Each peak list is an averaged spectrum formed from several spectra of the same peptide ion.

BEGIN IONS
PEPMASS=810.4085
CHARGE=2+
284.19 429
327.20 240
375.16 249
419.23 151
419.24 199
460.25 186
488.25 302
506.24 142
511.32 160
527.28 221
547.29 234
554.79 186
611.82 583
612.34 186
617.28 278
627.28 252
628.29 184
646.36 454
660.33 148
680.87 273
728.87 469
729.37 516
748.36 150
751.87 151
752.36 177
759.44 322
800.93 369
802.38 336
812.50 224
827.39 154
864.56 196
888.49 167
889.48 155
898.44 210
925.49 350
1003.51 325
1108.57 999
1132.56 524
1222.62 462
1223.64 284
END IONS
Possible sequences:
- YPNIEDELVQMLR (99%)
Mods: none
Elemental formula: C71H114N18O23S
Monoisotopic mass: 1618.8025 Da
Matched intensity: 38%
Order not fixed by the main ion series: P2-N3, M11-R13
Identified fragments:
- 375.16: b3
- 419.24: y3
- 460.25: a4
- 488.25: b4
- 547.29: y4
- 617.28: b5
- 646.36: y5
- 728.87: y12(2+)
- 729.37: y12(2+) M+1
- 759.44: y6
- 888.49: y7
- 889.48: y7 M+1
- 1003.51: y8
- 1132.56: y9

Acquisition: Organism(s): Zea mays. Fragment ions were generated by CID.